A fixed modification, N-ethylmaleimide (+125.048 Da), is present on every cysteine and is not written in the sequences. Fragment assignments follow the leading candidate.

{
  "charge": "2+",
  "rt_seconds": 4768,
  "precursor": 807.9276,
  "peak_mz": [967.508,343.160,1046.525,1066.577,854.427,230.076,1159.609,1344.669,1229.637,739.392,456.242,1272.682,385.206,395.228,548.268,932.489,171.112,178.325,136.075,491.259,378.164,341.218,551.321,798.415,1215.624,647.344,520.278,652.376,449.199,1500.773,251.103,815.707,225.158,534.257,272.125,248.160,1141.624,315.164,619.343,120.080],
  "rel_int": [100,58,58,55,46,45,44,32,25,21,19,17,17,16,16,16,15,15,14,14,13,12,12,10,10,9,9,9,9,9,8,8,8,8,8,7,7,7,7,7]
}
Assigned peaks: b2 230.076, a3 315.164, internal NLL 341.218, b3 343.160, b4 456.242, y4 491.259, b5-H2O 551.321, y8 932.489, y9 1046.525, y10 1159.609, y11 1272.682
Candidate: DNLLINDNVLWASK
Certainty: near certain, 99%
Competing matches: none close
Chemical formula: C72H115N19O23
Calculated monoisotopic mass: 1613.8413 Da
Matched intensity: 37%
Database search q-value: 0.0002

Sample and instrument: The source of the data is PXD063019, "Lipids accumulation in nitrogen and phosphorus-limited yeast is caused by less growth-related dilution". Species listed for the study: Yarrowia lipolytica and Rhodotorula toruloides. Sample details: strain: IFO0880; material: cells; method: label-free data-dependent acquisition, Orbitrap Fusion Lumos. Protease used: trypsin. MS2 fragmentation method: HCD.